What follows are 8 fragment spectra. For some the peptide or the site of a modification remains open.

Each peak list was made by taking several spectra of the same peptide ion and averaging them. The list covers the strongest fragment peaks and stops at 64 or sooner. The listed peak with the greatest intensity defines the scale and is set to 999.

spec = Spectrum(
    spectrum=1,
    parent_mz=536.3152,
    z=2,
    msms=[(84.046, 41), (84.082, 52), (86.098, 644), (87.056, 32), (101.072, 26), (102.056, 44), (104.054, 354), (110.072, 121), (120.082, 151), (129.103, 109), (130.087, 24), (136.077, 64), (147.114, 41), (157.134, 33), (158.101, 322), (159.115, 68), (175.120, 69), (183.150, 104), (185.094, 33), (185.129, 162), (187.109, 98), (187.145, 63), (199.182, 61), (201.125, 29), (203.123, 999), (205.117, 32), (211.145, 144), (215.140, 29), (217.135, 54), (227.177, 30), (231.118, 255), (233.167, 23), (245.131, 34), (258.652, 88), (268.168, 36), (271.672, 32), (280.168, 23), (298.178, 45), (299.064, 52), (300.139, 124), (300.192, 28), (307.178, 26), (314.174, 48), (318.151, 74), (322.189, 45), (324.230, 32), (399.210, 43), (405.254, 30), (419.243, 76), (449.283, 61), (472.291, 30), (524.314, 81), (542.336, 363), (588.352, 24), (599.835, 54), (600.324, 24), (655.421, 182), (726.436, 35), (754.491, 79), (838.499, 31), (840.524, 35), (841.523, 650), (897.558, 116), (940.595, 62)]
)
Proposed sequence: MVSVQKVPAI
Estimated confidence: firm, 99%
Peaks accounted for: 203.12 [a2], 841.52 [y8], 86.10 [immonium L/I], 104.05 [immonium M], 231.12 [b2], 655.42 [y6], 185.13 [y2-H2O], 300.14 [b3-H2O], 187.11 [int. VS], 754.49 [y7], 318.15 [b3], 159.12 [int. VS-CO], 940.60 [y9], 84.08 [immonium K-NH3], 399.21 [b4-H2O], 84.05 [immonium Q-NH3], 268.17 [int. VPA], 300.19 [y3], 101.07 [immonium Q]

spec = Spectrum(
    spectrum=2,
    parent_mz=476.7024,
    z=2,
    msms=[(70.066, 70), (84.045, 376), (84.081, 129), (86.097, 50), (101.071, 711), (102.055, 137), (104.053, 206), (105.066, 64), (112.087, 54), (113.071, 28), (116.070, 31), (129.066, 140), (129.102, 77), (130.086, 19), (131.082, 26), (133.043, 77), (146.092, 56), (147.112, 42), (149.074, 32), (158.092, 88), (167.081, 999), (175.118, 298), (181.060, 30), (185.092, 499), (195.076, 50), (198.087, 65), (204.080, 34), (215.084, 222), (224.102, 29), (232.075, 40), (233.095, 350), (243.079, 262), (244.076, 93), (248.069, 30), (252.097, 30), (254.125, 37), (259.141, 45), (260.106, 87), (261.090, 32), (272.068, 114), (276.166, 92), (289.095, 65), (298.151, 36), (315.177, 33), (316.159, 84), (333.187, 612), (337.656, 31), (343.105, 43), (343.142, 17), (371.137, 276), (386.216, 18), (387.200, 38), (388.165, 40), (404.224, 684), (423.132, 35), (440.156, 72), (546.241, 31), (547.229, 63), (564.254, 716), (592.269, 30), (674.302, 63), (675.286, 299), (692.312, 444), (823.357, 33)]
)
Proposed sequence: EMQC(+57.02)AGTR
Estimated confidence: firm, 99%
Peaks accounted for: 564.25 [y5], 101.07 [immonium Q], 404.22 [y4], 333.19 [y3], 692.31 [y6], 84.05 [immonium E-H2O], 233.10 [a2], 675.29 [y6-NH3], 175.12 [y1], 371.14 [b3-H2O], 243.08 [b2-H2O], 104.05 [immonium M], 129.07 [int. AG], 102.06 [a1], 276.17 [y2], 158.09 [y1-NH3], 260.11 [int. MQ], 316.16 [y3-NH3], 133.04 [immonium C(cam)], 289.10 [int. QC(+57.02)], 547.23 [y5-NH3], 674.30 [y6-H2O], 112.09 [immonium R-NH3], 259.14 [y2-NH3], 232.08 [int. C(+57.02)A], 387.20 [y4-NH3], 204.08 [int. C(+57.02)A-CO], 823.36 [y7], 315.18 [y3-H2O], 261.09 [b2], 337.66 [y6-H2O(2+)], 546.24 [y5-H2O], 386.22 [y4-H2O]

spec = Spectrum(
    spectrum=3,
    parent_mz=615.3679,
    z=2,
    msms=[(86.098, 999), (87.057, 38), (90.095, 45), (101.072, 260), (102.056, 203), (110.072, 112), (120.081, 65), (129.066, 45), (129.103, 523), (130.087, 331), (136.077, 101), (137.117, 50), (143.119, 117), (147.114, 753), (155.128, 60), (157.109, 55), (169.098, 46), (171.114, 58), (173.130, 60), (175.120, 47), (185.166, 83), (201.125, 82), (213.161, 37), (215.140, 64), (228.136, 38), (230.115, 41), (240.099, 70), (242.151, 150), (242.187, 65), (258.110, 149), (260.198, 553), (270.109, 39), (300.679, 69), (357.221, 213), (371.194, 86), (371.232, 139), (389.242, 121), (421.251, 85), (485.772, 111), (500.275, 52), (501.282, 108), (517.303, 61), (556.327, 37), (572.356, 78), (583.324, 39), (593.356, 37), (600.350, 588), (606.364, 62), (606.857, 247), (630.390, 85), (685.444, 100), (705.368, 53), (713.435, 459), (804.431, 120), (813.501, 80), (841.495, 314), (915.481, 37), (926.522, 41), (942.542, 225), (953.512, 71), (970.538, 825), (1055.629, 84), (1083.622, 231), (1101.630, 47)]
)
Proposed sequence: RAATTVLQELK
Estimated confidence: fair, 80%
Peaks accounted for: 86.10 [immonium L/I], 970.54 [b9], 147.11 [y1], 600.35 [b6], 260.20 [y2], 129.10 [y1-H2O], 713.44 [b7], 130.09 [y1-NH3], 841.50 [b8], 101.07 [immonium Q], 606.86 [precursor-NH3(2+)], 1083.62 [b10], 942.54 [a9], 357.22 [b7(2+)], 102.06 [immonium E], 242.15 [int. LQ], 258.11 [int. QE], 371.23 [y3-H2O], 389.24 [y3], 485.77 [b9(2+)], 501.28 [b5], 685.44 [a7], 371.19 [int. LQE], 421.25 [b8(2+)], 630.39 [y5], 1055.63 [a10], 185.17 [int. VL-CO], 201.13 [int. TV], 813.50 [a8], 572.36 [a6], 953.51 [b9-NH3], 240.10 [int. QE-H2O], 300.68 [b6(2+)], 242.19 [y2-H2O], 606.36 [precursor-H2O(2+)], 517.30 [y4], 173.13 [int. TV-CO], 500.28 [y4-NH3], 230.12 [int. QE-CO], 583.32 [b6-NH3], 213.16 [int. VL]

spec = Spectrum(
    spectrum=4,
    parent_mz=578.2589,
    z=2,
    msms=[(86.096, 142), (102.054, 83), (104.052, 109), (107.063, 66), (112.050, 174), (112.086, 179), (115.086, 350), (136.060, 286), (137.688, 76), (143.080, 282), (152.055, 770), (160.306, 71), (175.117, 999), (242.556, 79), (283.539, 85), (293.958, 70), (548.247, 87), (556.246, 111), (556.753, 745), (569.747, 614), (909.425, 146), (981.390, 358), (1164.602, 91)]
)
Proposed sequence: SSC(+57.02)RSSRC(+57.02)R
Estimated confidence: tentative, 60%
Peaks accounted for: 175.12 [y1], 569.75 [precursor-NH3(2+)], 981.39 [b8], 112.09 [immonium R-NH3]

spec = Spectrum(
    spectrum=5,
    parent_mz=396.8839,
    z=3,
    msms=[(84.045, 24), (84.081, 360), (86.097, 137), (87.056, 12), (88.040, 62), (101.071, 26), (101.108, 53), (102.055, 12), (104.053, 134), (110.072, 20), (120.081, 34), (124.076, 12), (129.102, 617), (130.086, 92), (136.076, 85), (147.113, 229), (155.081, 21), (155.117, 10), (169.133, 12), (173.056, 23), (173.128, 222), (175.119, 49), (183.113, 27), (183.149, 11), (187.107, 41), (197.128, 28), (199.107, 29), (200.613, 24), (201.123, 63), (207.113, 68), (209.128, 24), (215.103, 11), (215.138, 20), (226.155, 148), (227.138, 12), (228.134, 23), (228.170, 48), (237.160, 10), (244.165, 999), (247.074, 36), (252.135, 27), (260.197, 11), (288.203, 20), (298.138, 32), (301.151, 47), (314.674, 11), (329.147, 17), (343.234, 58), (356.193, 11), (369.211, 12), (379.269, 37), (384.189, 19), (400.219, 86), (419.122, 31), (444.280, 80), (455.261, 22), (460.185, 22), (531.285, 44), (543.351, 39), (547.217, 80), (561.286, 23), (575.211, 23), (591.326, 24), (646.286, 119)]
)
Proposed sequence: TWVRVSSEPK
Estimated confidence: good, 90%
Peaks accounted for: 244.17 [y2], 129.10 [y1-H2O], 84.08 [immonium K-NH3], 147.11 [y1], 226.16 [y2-H2O], 130.09 [y1-NH3], 400.22 [b7-NH3(2+)], 101.11 [immonium K], 187.11 [y3(2+)], 84.05 [immonium E-H2O], 102.06 [immonium E], 227.14 [y2-NH3], 314.67 [y6-H2O(2+)], 356.19 [y3-NH3]

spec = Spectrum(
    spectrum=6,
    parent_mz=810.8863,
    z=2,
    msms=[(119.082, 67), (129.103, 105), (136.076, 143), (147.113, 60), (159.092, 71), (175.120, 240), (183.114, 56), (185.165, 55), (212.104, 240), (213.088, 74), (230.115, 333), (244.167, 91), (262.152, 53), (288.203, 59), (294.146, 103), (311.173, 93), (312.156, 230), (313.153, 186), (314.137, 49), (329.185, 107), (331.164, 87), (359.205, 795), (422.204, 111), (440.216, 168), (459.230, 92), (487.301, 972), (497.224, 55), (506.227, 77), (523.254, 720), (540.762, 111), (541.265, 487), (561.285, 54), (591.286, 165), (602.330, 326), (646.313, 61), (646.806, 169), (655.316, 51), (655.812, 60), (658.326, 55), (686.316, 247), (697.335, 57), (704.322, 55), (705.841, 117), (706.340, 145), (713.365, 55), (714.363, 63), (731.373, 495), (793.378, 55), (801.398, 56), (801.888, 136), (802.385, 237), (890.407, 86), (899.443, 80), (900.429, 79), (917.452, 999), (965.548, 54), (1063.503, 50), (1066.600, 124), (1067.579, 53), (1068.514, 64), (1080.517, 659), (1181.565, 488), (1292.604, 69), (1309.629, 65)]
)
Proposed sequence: Q(-17.03)VTQTYWEDKPSR
Estimated confidence: firm, 99%
Peaks accounted for: 917.45 [y7], 487.30 [y4], 359.21 [y3], 523.25 [b5-H2O], 1080.52 [y8], 731.37 [y6], 1181.57 [y9], 541.27 [b5], 230.12 [int. TQ], 602.33 [y5], 686.32 [b6-H2O], 212.10 [int. TQ-H2O], 175.12 [y1], 802.39 [precursor-H2O(2+) M+1], 312.16 [b3], 313.15 [int. TQT-H2O], 646.81 [y10-NH3(2+)], 440.22 [b4], 591.29 [y9(2+)], 706.34 [y11(2+) M+1], 136.08 [immonium Y], 801.89 [precursor-H2O(2+)], 705.84 [y11(2+)], 422.20 [b4-H2O], 540.76 [y8(2+)], 329.19 [int. VTQ], 294.15 [b3-H2O], 311.17 [int. VTQ-H2O], 459.23 [y7(2+)], 331.16 [int. TQT], 890.41 [b7], 899.44 [y7-H2O], 900.43 [y7-NH3], 159.09 [immonium W], 1292.60 [y10-NH3], 1309.63 [y10], 646.31 [y10-H2O(2+)], 655.81 [y10(2+) M+1], 183.11 [a2], 704.32 [b6], 713.37 [y6-H2O], 262.15 [y2], 655.32 [y10(2+)]

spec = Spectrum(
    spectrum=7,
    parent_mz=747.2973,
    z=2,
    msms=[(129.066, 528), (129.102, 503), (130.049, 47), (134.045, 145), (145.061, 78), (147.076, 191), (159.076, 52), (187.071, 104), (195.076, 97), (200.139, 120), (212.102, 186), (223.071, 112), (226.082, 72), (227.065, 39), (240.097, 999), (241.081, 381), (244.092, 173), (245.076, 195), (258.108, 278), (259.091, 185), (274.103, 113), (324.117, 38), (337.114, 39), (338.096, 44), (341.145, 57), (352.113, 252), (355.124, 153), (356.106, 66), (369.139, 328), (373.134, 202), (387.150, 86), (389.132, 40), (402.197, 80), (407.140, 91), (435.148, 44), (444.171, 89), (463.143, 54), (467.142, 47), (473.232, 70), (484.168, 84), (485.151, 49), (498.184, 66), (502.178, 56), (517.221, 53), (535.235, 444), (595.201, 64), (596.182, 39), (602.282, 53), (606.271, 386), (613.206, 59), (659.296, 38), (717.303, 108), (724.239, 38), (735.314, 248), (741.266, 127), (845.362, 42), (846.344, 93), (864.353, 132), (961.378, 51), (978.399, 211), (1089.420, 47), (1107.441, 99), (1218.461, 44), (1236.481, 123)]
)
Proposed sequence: EQEENEEAKSGED
Estimated confidence: firm, 99%
Peaks accounted for: 240.10 [b2-H2O], 535.24 [y5], 606.27 [y6], 241.08 [b2-NH3], 369.14 [b3-H2O], 258.11 [b2], 735.31 [y7], 978.40 [y9], 373.13 [int. EEN], 245.08 [y2-H2O], 259.09 [int. EE], 244.09 [int. EN], 355.12 [int. EEN-H2O], 134.05 [y1], 864.35 [y8], 741.27 [b6-H2O], 1236.48 [y11], 200.14 [int. AK], 274.10 [int. SGE], 717.30 [y7-H2O], 187.07 [int. GE], 1107.44 [y10], 846.34 [y8-H2O], 407.14 [y4], 444.17 [int. NEEA], 387.15 [b3], 402.20 [int. KSGE], 145.06 [int. SG], 226.08 [int. EN-H2O], 498.18 [b4-H2O], 613.21 [b5-NH3], 502.18 [int. EENE], 517.22 [y5-H2O], 159.08 [int. GE-CO], 961.38 [y9-NH3], 1218.46 [y11-H2O], 389.13 [y4-H2O]

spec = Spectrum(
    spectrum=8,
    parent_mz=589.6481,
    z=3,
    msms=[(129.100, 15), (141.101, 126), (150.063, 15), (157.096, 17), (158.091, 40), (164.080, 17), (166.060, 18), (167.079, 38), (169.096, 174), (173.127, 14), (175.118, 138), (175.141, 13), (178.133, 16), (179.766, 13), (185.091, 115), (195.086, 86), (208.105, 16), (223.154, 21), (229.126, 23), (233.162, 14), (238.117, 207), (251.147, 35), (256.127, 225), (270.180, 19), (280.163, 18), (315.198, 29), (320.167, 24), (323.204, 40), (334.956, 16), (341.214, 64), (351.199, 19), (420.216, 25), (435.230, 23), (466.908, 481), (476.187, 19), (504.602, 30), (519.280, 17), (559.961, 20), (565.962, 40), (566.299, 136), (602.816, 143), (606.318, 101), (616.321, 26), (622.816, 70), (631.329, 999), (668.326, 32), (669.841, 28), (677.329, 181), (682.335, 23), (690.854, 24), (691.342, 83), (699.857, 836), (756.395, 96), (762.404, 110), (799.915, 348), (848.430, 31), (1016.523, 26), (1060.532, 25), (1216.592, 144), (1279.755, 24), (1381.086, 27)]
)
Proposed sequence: AAILHGGSPDFVGNGKAR
Estimated confidence: good, 90%
Peaks accounted for: 631.33 [y13(2+)], 699.86 [y14(2+)], 602.82 [y12(2+)], 175.12 [y1], 185.09 [int. SP], 756.40 [y15(2+)], 195.09 [int. HG], 691.34 [y14-NH3(2+)], 622.82 [y13-NH3(2+)], 158.09 [y1-NH3], 565.96 [y17(3+)], 167.08 [int. SP-H2O], 251.15 [int. LH], 848.43 [y17(2+)], 504.60 [y15(3+)], 1060.53 [y10], 690.85 [y14-H2O(2+)], 229.13 [y2-NH3], 223.15 [int. LH-CO], 351.20 [y7(2+)], 157.10 [int. VG], 129.10 [int. VG-CO]

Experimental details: The specimen is from Mus musculus. Fragmentation mode: HCD.